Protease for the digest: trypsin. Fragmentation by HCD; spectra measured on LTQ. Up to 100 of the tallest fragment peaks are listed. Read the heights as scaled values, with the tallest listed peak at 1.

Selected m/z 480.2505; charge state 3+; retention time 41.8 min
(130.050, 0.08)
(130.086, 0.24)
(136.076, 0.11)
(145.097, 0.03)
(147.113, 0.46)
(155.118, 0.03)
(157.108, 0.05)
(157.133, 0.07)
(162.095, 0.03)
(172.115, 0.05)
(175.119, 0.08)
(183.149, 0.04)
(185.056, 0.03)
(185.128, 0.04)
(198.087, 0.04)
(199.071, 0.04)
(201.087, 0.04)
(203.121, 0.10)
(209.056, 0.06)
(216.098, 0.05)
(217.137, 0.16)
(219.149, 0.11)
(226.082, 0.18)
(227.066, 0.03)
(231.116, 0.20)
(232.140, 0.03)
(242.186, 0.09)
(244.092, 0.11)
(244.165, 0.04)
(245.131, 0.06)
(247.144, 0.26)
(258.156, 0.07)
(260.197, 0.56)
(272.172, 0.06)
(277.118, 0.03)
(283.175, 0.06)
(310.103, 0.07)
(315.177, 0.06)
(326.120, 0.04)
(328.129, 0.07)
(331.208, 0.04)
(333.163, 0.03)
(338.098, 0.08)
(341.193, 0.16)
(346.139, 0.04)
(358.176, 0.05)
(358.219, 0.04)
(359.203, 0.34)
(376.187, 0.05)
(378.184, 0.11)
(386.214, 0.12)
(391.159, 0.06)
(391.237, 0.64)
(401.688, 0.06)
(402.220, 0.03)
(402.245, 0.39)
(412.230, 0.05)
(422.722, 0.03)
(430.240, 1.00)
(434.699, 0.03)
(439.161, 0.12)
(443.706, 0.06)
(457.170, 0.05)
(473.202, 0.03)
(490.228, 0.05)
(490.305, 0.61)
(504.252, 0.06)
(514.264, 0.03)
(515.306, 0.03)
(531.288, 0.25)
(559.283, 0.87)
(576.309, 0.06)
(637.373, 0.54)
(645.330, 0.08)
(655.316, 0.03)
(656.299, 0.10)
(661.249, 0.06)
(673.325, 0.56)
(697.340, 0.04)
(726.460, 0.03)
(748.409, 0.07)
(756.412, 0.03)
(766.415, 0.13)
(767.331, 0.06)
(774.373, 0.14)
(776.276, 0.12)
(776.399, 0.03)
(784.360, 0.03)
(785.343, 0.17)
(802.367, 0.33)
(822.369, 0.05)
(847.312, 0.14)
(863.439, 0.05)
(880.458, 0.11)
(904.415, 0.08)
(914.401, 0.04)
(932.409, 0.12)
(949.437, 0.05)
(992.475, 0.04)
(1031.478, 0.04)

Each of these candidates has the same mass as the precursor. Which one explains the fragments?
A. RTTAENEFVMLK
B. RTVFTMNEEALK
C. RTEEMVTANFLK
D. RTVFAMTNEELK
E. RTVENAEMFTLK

A; RTTAENEFVMLK.

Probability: 0.99
Fragment matches: y1 (147.11) | y2 (260.20) | y3 (391.24) | y4 (490.31) | y5 (637.37) | y6 (766.42) | y7 (880.46) | b2 (258.16) | b3 (359.20) | b4 (430.24) | b5 (559.28) | b6 (673.33) | b7 (802.37) | b7 2+ (401.69) | b8 (949.44) | y1-NH3 (130.09) | y2-H2O (242.19) | y6-H2O (748.41) | y7-NH3 (863.44) | y8-NH3 (992.48) | b3-H2O (341.19) | b4-H2O (412.23) | b6-H2O (655.32) | b6-NH3 (656.30) | b7-H2O (784.36) | b7-NH3 (785.34) | b8-NH3 (932.41) | b9-NH3 (1031.48) | a3 (331.21) | a4 (402.25) | a5 (531.29) | a6 (645.33) | a7 (774.37) | int(AE) (201.09) | int(VM-CO) (203.12) | int(EN-CO) (216.10) | int(ML-CO) (217.14) | int(FV-CO) (219.15) | int(EN-H2O) (226.08) | int(VM) (231.12) | int(EN) (244.09) | int(ML) (245.13) | int(FV) (247.14) | int(EF) (277.12) | int(EFV-H2O) (358.18) | int(EFV) (376.19) | int(FVM) (378.18) | int(NEF) (391.16) | int(NEFV) (490.23)